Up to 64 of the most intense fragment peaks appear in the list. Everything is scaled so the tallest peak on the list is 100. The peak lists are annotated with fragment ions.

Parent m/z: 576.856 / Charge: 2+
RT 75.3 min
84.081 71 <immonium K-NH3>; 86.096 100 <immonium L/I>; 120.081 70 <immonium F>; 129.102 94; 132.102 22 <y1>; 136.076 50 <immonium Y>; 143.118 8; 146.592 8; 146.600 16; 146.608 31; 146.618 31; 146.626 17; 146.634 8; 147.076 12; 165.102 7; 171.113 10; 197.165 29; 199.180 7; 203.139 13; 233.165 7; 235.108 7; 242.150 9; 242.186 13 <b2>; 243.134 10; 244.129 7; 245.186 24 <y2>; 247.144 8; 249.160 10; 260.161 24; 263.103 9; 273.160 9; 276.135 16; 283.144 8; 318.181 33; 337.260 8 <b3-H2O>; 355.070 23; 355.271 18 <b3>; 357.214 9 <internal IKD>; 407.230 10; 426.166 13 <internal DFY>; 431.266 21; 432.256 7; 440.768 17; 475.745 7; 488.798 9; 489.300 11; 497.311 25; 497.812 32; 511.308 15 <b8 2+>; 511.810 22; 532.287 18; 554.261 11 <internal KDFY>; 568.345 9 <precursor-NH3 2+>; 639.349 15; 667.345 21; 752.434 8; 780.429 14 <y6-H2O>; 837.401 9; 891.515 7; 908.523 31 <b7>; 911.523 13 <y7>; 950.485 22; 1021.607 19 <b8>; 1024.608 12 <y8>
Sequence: KIIKDFYLL - 0.99
Elemental formula: C58H93N11O13
Monoisotopic mass: 1151.6954 Da
Matched intensity: 42%
Observed mass: 1151.697 Da
Order not shown by the fragments: K4-Y7

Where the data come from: The specimen is from Homo sapiens. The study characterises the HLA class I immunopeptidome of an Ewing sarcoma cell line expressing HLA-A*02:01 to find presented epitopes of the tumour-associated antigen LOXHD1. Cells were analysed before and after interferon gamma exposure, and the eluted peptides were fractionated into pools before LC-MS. No protease was added before measurement. Which instrument and fragmentation? Orbitrap Fusion and HCD.